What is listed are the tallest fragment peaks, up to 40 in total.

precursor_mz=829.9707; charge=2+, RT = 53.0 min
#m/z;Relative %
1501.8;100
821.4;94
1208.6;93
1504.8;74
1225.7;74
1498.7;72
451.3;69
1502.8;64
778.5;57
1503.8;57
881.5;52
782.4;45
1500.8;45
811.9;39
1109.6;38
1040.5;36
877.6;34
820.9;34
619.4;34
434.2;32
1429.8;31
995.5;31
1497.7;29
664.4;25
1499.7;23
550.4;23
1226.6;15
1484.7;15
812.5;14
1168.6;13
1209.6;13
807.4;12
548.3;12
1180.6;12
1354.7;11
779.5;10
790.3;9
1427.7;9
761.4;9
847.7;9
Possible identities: {"[TMTpro]-EGGAYVNNVK[TMTpro]": "99%"}
Modified residues: a TMTpro tag on the N-terminus and a TMTpro tag on K10 | Formula: C61[13C]14H121N15[15N]4O22 | Monoisotopic mass: 1657.9285 Da | Precursor mass error: -1.0 ppm | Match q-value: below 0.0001 | Species: Streptomyces formicae | Neutral mass: 1657.927 Da | Residues the ladder does not order: none
Peak identities:
434.2 b1+
451.3 y1+
548.3 b3+
550.4 y2+
619.4 b4+
664.4 y3+
761.4 y4-NH3+
778.5 y4+
779.5 y4+ 13C
782.4 b5+
821.4 precursor-H2O++
877.6 y5+
881.5 b6+
995.5 b7+
1040.5 y6+
1109.6 b8+
1168.6 y8+
1180.6 a9+
1208.6 b9+
1209.6 b9+ 13C
1225.7 y9+
1226.6 y9+ 13C

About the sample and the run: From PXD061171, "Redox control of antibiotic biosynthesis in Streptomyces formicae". The origin of the sample is Streptomyces formicae. Sample conditions: material: whole-cell biomass; medium: SFM agar; time: 5 days growth. The protease used was trypsin. Spectra were recorded on Orbitrap Eclipse using CID fragmentation. MS2 resolution: low (0.5 m/z tolerance).